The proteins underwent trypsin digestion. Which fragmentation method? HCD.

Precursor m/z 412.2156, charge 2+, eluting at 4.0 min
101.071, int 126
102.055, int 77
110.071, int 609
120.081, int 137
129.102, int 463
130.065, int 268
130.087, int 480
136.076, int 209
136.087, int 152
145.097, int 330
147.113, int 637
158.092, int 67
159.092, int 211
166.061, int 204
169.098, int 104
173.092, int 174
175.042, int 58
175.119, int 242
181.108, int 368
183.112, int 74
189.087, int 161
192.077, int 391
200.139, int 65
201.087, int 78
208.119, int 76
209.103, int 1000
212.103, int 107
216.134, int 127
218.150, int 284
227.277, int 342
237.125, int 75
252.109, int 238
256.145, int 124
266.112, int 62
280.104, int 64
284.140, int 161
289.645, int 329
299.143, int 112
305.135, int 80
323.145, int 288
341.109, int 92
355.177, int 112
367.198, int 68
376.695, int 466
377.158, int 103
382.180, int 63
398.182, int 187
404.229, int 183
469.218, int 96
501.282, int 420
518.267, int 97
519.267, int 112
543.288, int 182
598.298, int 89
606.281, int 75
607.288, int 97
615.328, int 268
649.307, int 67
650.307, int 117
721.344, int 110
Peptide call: AHNPWAK
How sure: very strong, 99%
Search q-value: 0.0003; Precursor neutral mass: 822.417 Da; Peptide ends: one end was not made by the enzyme
Assigned peaks: [(209.103, "b2"), (147.113, "y1"), (110.071, "imm. H"), (130.087, "y1-NH3"), (376.695, "y6^2"), (129.102, "y1-H2O"), (501.282, "y4"), (181.108, "a2"), (323.145, "b3"), (218.150, "y2"), (615.328, "y5"), (252.109, "int. HN"), (159.092, "imm. W"), (398.182, "int. NPW"), (404.229, "y3"), (284.140, "int. PW"), (256.145, "int. PW-CO"), (355.177, "int. PWA"), (212.103, "int. NP"), (469.218, "int. NPWA"), (598.298, "y5-NH3"), (305.135, "b3-H2O"), (606.281, "b5"), (200.139, "y2-H2O")]